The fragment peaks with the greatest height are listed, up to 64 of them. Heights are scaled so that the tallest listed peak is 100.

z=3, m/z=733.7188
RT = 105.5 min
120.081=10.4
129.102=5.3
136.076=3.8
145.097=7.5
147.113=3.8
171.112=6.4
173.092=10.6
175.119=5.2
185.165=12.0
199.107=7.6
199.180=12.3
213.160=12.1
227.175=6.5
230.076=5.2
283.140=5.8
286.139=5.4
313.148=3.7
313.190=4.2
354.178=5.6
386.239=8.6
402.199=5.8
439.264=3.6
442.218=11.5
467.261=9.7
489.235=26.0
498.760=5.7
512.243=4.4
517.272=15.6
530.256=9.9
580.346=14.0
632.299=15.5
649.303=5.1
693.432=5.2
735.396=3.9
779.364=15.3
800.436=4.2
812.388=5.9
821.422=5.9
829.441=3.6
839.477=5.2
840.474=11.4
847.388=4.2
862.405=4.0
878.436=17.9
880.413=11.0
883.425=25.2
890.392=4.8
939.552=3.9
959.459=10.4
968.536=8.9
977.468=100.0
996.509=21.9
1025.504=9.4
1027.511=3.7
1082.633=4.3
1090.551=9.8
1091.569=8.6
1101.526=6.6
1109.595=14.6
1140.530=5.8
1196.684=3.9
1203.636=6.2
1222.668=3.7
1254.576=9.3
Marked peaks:
| m/z | ion |
|---|---|
| 147.11 | y1 |
| 145.10 | y3(2+) |
| 517.27 | y6 |
| 632.30 | y7 |
| 779.36 | y8 |
| 880.41 | y9 |
| 977.47 | y10 |
| 489.24 | y10(2+) |
| 1090.55 | y11 |
| 1203.64 | y12 |
| 173.09 | b2 |
| 402.20 | b5 |
| 530.26 | b6 |
| 812.39 | b9 |
| 883.43 | b10 |
| 996.51 | b11 |
| 1109.60 | b12 |
| 1222.67 | b13 |
| 129.10 | y1-18 |
| 862.41 | y9-18 |
| 959.46 | y10-18 |
| 313.15 | b4-18 |
| 512.24 | b6-18 |
| 171.11 | internal PT-28 |
| 199.11 | internal PT |
| 199.18 | internal IL-28 |
| 227.18 | internal IL |
| 230.08 | internal N[+0.9840]GG |
| 283.14 | internal QPG |
| 354.18 | internal AQPG |
| 467.26 | internal PGQAI |
| 580.35 | internal PGQAIL |
| 120.08 | immonium F |
First choice: TASAAQPGQAILIPTFN[+0.9840]GGNAAK
P(correct): 0.99
Mods: deamidation on N17
Elemental formula: C96H155N27O32
Calculated monoisotopic mass: 2198.1331 Da
Precursor mass error: +0.6 ppm
Bonds covered: 14 of 22
Observed mass: 2198.135 Da
Order not shown by the fragments: T1-A2, S3-A5, P7-Q9, G18-N20

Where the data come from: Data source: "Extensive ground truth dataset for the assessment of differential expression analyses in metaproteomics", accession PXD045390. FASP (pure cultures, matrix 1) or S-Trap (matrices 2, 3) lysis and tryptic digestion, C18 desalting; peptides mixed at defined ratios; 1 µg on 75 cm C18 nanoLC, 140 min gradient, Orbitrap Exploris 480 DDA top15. Protease for the digest: trypsin. Run on Orbitrap Exploris 480, fragmented with HCD.